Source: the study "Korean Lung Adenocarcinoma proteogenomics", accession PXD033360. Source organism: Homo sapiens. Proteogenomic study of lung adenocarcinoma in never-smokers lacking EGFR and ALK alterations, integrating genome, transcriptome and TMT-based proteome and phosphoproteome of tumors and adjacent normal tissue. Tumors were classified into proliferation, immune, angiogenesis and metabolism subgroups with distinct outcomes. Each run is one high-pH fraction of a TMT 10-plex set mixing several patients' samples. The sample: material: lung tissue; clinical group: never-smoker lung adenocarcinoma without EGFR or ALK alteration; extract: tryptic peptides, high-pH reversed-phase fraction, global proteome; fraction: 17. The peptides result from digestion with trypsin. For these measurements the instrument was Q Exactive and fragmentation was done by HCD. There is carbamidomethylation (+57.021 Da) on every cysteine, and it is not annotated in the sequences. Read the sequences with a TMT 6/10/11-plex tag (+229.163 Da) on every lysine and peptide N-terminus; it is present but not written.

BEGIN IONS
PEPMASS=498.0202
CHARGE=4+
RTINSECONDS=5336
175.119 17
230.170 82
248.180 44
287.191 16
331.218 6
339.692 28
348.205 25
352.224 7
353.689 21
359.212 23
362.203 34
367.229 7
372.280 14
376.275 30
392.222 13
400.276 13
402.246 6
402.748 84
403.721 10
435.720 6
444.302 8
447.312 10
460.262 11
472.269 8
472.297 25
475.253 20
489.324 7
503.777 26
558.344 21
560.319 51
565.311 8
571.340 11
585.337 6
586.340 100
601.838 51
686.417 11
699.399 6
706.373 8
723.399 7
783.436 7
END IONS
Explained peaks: 376.275: y1 +K, 352.224: y4^2+ +GNR, 402.748: y5^2+ +T, 460.262: y6^2+ +D, 503.777: y7^2+ +S, 560.319: y8^2+ +L, 359.212: b1 +E, 472.297: b2 +L, 586.340: b3 +N, 723.399: b4 +H, 362.203: b4^2+, 435.720: b5^2+ +M(ox), 686.417: y4-NH3, 706.373: b4-NH3, 353.689: b4-NH3^2+, 331.218: a1, 444.302: a2, 558.344: a3, 230.170: intact tag
ID: ELNHM(ox)LSDTGNRK (confidence 0.99)
Calculated monoisotopic mass: 1988.0515 Da | Mass error: +0.1 ppm | Matched intensity: 63% | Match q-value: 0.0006 | From protein: Protein S100-A16 (S100A16, Q96FQ6) | Location: 45-57 | Observed mass: 1988.052 Da | Order not fixed by the main ion series: G10-R12